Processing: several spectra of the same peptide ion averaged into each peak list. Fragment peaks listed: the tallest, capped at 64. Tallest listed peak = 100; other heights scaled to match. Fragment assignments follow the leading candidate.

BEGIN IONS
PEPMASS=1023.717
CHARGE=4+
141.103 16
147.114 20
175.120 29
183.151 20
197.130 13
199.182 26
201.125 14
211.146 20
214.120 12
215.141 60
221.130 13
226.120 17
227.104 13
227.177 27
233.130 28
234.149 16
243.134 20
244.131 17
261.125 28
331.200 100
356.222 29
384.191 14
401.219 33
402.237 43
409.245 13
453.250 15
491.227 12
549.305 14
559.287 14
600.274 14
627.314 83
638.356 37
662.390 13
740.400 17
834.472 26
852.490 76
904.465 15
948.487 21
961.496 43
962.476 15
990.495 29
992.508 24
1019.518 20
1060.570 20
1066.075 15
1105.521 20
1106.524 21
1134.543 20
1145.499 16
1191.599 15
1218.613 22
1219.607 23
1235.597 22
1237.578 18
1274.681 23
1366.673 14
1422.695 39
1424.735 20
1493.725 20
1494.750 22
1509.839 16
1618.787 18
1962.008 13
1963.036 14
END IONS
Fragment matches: y1 (147.114), b3 (214.120), y2 (234.149), y3 (331.200), internal-PASQ (384.191), y4 (402.237), b5 (491.227), y5 (549.305), internal-PASQTD (600.274), y6 (662.390), y9 (948.487), y10 (1019.518), y11 (1134.543), y12 (1235.597), b12 (1237.578), y16 (1618.787)
Putative peptide: GGVNYLFDNGVTPYFSYSESFEPASQTDANGDLFAPSK (90%)
Modified residues: none
Calculated monoisotopic mass: 4090.8385 Da
Explained intensity: 25%
Residues whose order the peaks leave open: G1-V3, N4-Y5, L6-T12, P13-E22, P23-Q26, N30-D32

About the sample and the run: The analysed material came from Escherichia coli. For these spectra the fragmentation method was HCD.